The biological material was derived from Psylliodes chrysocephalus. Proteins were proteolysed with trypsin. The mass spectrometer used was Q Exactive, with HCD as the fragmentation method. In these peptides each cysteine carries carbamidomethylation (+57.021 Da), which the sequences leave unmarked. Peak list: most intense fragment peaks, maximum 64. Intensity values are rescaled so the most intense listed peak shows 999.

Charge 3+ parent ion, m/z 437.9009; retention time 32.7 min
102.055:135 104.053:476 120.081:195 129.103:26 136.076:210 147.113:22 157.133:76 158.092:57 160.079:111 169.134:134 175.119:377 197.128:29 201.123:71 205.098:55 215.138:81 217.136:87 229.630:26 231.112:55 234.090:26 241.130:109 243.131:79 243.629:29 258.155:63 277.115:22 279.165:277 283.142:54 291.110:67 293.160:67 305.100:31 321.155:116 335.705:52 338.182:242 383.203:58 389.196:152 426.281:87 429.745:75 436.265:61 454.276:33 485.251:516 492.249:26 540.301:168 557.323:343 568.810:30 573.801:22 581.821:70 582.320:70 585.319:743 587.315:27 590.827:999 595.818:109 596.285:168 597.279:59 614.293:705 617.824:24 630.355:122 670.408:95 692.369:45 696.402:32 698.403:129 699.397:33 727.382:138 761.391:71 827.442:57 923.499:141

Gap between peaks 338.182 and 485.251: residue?
gap=147.069; residue=phenylalanine (F); residue mass=147.068

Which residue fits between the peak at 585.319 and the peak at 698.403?
Gap 113.084: leucine or isoleucine (L/I), residue mass 113.084.

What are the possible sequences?
MTRPVIEFYR (99%)

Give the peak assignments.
{"y9++": 590.83, "b5": 585.32, "y4": 614.29, "y3": 485.25, "immonium M": 104.05, "y1": 175.12, "a5": 557.32, "y2": 338.18, "immonium Y": 136.08, "immonium F": 120.08, "y8++": 540.30, "y4-H2O": 596.29, "b3": 389.20, "y7": 923.50, "y5": 727.38, "immonium E": 102.06, "int(PV-CO)": 169.13, "b6": 698.40, "y2-NH3": 321.16, "a6": 670.41, "y3++": 243.13, "y9-NH3++": 582.32, "y9-H2O++": 581.82, "b5++": 293.16, "int(TR)": 258.16, "y1-NH3": 158.09, "b7": 827.44, "a2": 205.10, "int(TRPV)": 454.28, "int(PV)": 197.13, "b4++": 243.63}

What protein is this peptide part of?
GTP:AMP phosphotransferase, mitochondrial (Adk3, A0A9P0CI29), residues 176 to 185.